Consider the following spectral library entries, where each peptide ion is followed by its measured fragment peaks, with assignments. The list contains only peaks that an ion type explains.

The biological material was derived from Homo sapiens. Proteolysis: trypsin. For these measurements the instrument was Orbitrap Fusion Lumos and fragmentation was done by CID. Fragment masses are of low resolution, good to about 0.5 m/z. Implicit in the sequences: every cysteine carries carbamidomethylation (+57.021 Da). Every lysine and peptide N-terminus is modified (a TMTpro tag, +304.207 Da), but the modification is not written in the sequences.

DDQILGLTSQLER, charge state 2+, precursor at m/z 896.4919
pk 1257.74 100 [y11+]
pk 535.32 95 [b2+]
pk 887.46 61 [p-H2O++]
pk 1372.88 47 [y12+]
pk 420.34 41 [b1+]
pk 1016.57 40 [y9+]
pk 903.47 39 [y8+]
pk 776.38 39 [b4+]
pk 889.50 30 [b5+]
pk 1617.92 27 [b12+]
pk 1258.79 25 [y11+ iso1]
pk 1059.59 25 [b7+]
pk 733.38 25 [y6+]
pk 946.45 24 [b6+]
pk 663.30 21 [b3+]
pk 1129.61 16 [y10+]
pk 632.35 14 [y5+]
pk 748.42 12 [a4+]
pk 1160.58 12 [b8+]
pk 1240.74 12 [y11-NH3+]
pk 1373.84 10 [y12+ iso1]
pk 1017.49 10 [y9+ iso1]
pk 846.38 10 [y7+]
pk 904.47 9 [y8+ iso1]
pk 1618.86 9 [b12+ iso1]
pk 998.71 8 [y9-H2O+]
pk 1142.71 7 [b8-H2O+]
pk 1375.84 6 [b10+]
pk 890.35 6 [b5+ iso1]
ID confidence: very high

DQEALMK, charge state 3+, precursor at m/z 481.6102
pk 431.43 100 [b5++]
pk 451.42 66 [y1+]
pk 496.82 47 [b6++]
pk 582.39 37 [y2+]
pk 475.58 21 [p-H2O+++]
pk 374.88 17 [b4++]
pk 748.38 13 [b4+]
pk 861.43 11 [b5+]
pk 452.29 10 [y1+ iso1]
pk 291.79 9 [y2++]
pk 348.42 7 [y3++]
pk 512.35 5 [y6++]
pk 583.54 4 [y2+ iso1]
pk 749.44 4 [b4+ iso1]
pk 564.35 3 [y2-H2O+]
pk 695.44 3 [y3+]
pk 862.40 2 [b5+ iso1]
ID confidence: high

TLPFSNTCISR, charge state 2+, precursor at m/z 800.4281
pk 1081.65 100 [y9+]
pk 791.36 61 [p-H2O++]
pk 519.38 42 [b2+]
pk 1194.84 28 [y10+]
pk 406.29 26 [b1+]
pk 501.39 9 [b2-H2O+]
pk 837.27 8 [y7+]
pk 491.38 8 [a2+]
pk 1425.68 6 [b10+]
pk 1338.85 6 [b9+]
pk 520.33 5 [b2+ iso1]
pk 850.43 4 [b5+]
ID confidence: very high

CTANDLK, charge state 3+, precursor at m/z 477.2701
pk 471.50 100 [p-H2O+++]
pk 376.27 22 [b4++]
pk 451.38 17 [y1+]
ID confidence: high

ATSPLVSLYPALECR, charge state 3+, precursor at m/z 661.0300
pk 619.08 100 [b9++]
pk 528.49 88 [b8-H2O++]
pk 745.34 51 [y6+]
pk 537.60 35 [b8++]
pk 908.45 34 [y7+]
pk 746.33 18 [y6+ iso1]
pk 472.04 18 [b7-H2O++]
pk 909.40 14 [y7+ iso1]
pk 437.43 13 [b6++]
pk 454.79 8 [y7++]
pk 373.34 7 [y6++]
pk 480.84 7 [b7++]
pk 464.29 5 [y3+]
pk 554.83 5 [y9++]
pk 648.49 4 [y5+]
pk 1073.92 4 [b8+]
pk 873.66 4 [b6+]
pk 703.20 3 [b11++]
pk 774.48 3 [b5+]
pk 824.06 3 [b13++]
pk 631.40 3 [y5-NH3+]
pk 564.47 2 [b3+]
ID confidence: very high